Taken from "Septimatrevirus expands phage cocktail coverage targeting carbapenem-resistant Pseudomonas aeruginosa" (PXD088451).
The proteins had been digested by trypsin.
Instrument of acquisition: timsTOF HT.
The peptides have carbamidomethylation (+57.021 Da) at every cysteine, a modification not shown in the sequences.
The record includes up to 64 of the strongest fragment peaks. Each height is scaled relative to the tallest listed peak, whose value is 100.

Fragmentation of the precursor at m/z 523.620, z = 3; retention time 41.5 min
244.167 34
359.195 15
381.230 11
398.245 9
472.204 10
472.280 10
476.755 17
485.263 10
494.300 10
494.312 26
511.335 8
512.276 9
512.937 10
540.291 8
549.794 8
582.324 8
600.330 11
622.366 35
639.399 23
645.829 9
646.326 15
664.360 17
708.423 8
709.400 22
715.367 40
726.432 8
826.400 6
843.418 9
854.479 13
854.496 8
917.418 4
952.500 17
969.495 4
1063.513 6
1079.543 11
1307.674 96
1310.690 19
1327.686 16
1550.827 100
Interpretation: QLRIQSQDQIDPK
Conf.: 0.99
Modifications: none
Chemical formula: C66H113N21O23
Matched intensity: 75%
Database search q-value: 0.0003
Precursor neutral mass: 1567.838 Da
Order not shown by the fragments: Q1-L2, P12-K13
Fragment annotation:
244.167  y2
359.195  y3
472.280  y4
600.330  y5
715.367  y6
843.418  y7
1327.686  y11
664.360  y11^2
398.245  b3
511.335  b4
639.399  b5
726.432  b6
854.479  b7
969.495  b8
485.263  b8^2
582.324  y5-18
826.400  y7-17
1310.690  y11-17
381.230  b3-17
494.312  b4-17
622.366  b5-17
708.423  b6-18
709.400  b6-17
952.500  b8-17
476.755  b8-17^2
1079.543  b9-18
540.291  b9-18^2
1307.674  b11-18
472.204  int(DQID)